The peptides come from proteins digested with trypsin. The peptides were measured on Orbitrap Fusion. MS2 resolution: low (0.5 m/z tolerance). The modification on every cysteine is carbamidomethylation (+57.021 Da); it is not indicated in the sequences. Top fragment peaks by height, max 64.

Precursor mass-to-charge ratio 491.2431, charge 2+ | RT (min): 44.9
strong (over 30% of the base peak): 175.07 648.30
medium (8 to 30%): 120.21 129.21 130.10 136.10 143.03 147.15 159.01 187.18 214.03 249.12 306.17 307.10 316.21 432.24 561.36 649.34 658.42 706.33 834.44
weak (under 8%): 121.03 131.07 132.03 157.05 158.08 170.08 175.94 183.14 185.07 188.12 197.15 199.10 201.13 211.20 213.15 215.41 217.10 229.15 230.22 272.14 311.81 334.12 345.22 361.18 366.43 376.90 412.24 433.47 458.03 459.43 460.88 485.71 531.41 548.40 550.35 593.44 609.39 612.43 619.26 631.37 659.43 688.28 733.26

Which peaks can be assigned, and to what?
- y6, 648.30
- y1, 175.07
- a2, 306.17
- imm. W, 159.01
- y4, 432.24
- y6 iso1, 649.34
- b2-18, 316.21
- y7, 834.44
- y5, 561.36
- y6-17, 631.37
- y1-18, 157.05
- b4, 550.35
- b2, 334.12

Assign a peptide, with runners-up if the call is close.
FWSEGSLR [99%]

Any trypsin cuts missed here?
None were missed.

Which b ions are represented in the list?
b2 and b4.

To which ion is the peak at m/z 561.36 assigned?
Assignment for m/z 561.36: y5, i.e. the last 5 residues (EGSLR), charge 1+.

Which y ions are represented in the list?
y1, y4, y5, y6 and y7.